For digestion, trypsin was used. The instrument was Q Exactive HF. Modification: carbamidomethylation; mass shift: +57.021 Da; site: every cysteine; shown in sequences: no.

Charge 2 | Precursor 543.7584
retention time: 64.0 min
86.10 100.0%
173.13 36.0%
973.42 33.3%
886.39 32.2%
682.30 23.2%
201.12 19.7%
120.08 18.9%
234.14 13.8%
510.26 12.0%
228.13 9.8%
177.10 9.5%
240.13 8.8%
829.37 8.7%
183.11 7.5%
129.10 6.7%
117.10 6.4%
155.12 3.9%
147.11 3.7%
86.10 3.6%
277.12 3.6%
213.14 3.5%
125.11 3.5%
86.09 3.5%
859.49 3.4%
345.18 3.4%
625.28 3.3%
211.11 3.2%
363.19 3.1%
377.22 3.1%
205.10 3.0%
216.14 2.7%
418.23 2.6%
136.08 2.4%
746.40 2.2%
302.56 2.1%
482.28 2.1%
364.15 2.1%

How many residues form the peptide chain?
Peptide length = 10 residues.

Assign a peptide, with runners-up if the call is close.
1. LSGFGDFESK: 0.99

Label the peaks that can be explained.
immonium L/I: 86.10
immonium F: 120.08
y1-H2O: 129.10
y1: 147.11
a2: 173.13
internal-GF-CO: 177.10
b2-H2O: 183.11
b2: 201.12
internal-GF: 205.10
y2-H2O: 216.14
y2: 234.14
b3-H2O: 240.13
internal-FE: 277.12
y3-H2O: 345.18
y3: 363.19
internal-FES: 364.15
y4: 510.26
y5: 625.28
y6: 682.30
y7: 829.37
y8: 886.39
y9: 973.42

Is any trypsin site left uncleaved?
No missed sites.

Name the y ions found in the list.
y1, y2, y3, y4, y5, y6, y7, y8 and y9.

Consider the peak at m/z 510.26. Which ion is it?
m/z 510.26, ion y4, the last 4 residues (FESK), charge 1+.

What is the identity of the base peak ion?
m/z 86.10 corresponds to immonium L/I, i.e. the immonium ion of leucine or isoleucine.